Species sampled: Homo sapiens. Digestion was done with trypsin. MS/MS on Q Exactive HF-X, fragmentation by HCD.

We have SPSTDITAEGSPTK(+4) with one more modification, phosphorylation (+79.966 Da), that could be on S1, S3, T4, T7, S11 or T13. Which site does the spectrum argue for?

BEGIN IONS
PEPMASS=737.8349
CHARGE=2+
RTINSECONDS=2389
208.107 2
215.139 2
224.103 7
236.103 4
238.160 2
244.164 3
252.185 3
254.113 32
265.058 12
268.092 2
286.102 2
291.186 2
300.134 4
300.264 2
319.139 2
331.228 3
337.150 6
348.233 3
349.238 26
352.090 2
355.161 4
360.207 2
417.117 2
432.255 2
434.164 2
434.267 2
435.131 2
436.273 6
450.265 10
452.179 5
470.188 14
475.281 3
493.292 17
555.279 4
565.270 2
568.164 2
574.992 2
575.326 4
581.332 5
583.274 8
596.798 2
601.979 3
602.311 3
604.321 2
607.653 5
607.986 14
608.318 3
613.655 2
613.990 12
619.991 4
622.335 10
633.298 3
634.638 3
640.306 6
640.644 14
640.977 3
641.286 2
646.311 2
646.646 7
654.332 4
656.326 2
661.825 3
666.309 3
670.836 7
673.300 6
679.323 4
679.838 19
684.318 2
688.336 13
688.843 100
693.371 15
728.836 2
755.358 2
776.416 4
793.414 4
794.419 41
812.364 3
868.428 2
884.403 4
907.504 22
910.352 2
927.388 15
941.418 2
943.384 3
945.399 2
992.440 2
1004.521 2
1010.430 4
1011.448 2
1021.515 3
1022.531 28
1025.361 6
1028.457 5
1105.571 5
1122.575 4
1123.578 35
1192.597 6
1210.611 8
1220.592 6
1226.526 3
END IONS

The evidence from b2 at 265.058, y13(2+) at 654.332 and y12 at 1210.611 fits S1 and not S3. Supporting ion data: b2 at 265.058, y11 at 1123.578 and y12 at 1210.611. Fit: S1, not T4. S1 accounts for y8 at 794.419, y10 at 1022.531 and y11 at 1123.578, which T7 cannot do. So it is S1: S(ph)PSTDITAEGSPTK(+4).

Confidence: 99%
Marked peaks:
m/z 688.843: precursor-H3PO4(2+)
m/z 794.419: y8
m/z 1123.578: y11
m/z 254.113: b3-H3PO4
m/z 1022.531: y10
m/z 349.238: y3
m/z 907.504: y9
m/z 493.292: y5
m/z 693.371: y7
m/z 470.188: b5-H3PO4
m/z 265.058: b2
m/z 622.335: y6
m/z 583.274: b6-H3PO4
m/z 1210.611: y12
m/z 1192.597: y12-H2O
m/z 436.273: y4
m/z 1028.457: b11-H3PO4
m/z 1105.571: y11-H2O
m/z 355.161: b4-H3PO4
m/z 654.332: y13(2+)
m/z 884.403: b9-H3PO4
m/z 776.416: y8-H2O
m/z 331.228: y3-H2O
m/z 252.185: y2
m/z 475.281: y5-H2O
m/z 215.139: int(IT)
m/z 755.358: b8-H3PO4
m/z 352.090: b3
m/z 435.131: b4-H2O
m/z 1004.521: y10-H2O
m/z 604.321: y6-H2O
m/z 596.798: y12-H2O(2+)
m/z 941.418: b10-H3PO4
m/z 568.164: b5
m/z 684.318: b7-H3PO4